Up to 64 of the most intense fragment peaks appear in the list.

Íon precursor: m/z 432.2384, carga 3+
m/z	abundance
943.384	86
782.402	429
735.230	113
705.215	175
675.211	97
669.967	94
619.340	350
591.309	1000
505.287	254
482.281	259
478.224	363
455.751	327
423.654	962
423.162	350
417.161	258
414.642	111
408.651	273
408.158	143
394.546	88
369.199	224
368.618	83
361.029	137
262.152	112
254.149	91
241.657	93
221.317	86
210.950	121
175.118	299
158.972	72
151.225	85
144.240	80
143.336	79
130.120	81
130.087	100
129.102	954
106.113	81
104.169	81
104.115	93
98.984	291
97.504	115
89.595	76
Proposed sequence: IGDVKYHLGHR
Confidence: 0.99
PTMs: none
Share of listed intensity explained: 34%
Bonds covered: 8 of 10
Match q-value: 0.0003
Annotation: 175.118 (y1); 369.199 (y3); 455.751 (y7++); 482.281 (y4); 505.287 (y8++); 591.309 (y10++); 619.340 (y5); 782.402 (y6)

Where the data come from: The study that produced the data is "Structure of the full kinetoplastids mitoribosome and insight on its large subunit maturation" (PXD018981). Species in the dataset: Leishmania tarentolae and Trypanosoma cruzi cruzi. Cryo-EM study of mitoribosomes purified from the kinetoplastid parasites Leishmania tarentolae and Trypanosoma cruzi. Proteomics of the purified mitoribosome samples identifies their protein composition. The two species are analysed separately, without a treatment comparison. Digestion of the proteins employed trypsin. For these measurements the instrument was Q Exactive.